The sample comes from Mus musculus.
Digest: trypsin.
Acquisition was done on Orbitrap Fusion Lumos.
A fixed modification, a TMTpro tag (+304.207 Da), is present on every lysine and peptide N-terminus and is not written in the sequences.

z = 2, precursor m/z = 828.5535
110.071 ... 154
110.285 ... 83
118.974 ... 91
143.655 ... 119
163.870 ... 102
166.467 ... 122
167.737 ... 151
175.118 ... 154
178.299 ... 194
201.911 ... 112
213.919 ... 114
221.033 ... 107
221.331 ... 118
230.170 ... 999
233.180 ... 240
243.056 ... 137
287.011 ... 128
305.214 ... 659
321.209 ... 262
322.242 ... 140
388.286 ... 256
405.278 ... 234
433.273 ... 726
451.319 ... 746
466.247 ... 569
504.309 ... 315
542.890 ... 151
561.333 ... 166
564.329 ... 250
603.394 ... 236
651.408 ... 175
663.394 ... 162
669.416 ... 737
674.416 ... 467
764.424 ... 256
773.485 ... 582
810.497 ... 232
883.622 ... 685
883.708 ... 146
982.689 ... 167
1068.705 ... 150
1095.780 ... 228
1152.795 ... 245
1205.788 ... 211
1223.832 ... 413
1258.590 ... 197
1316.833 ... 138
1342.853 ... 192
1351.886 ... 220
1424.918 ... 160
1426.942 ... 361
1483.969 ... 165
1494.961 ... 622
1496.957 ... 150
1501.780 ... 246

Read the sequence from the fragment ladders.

Precursor (2+) at m/z 828.5535: neutral mass 1655.092 Da.

The y-ion series, read from the C-terminus, with a start of 19.018 (water plus a proton):
y1 451.319: +432.301 = K(+304.21)
y2 883.622: +432.303 = K(+304.21)
y3 982.689: +99.067 = V
y4 1095.780: +113.091 = L/I
y5 1152.795: +57.015 = G
y6 1223.832: +71.037 = A
Intact peptide (MH+) less the final y ion: 432.27 = Q with the terminal +304.21

Beginning at a proton (1.007), read the b ions from the N-terminus:
b1 433.273: +432.266 = Q with the terminal +304.21
b2 504.309: +71.036 = A
b3 561.333: +57.024 = G
b4 674.416: +113.083 = L/I
b5 773.485: +99.069 = V
b6 1205.788: +432.303 = K(+304.21)
Between the last b ion and the whole peptide (MH+ - H2O): 432.30 = K(+304.21)

Match = QAGLVKK, mass (calc.) = 1655.092 Da. The steps do not tell L from I, so the letters chosen there are not shown by the ladders.

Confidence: 99%
Peaks accounted for:
y1 451.319
b1 433.273
y2 883.622
cleaved tag 305.214
b5 773.485
b4 674.416
y6 1223.832
b2 504.309
y5 1152.795
b6^2 603.394
a1 405.278
y4 1095.780
b6 1205.788
y3 982.689
b3 561.333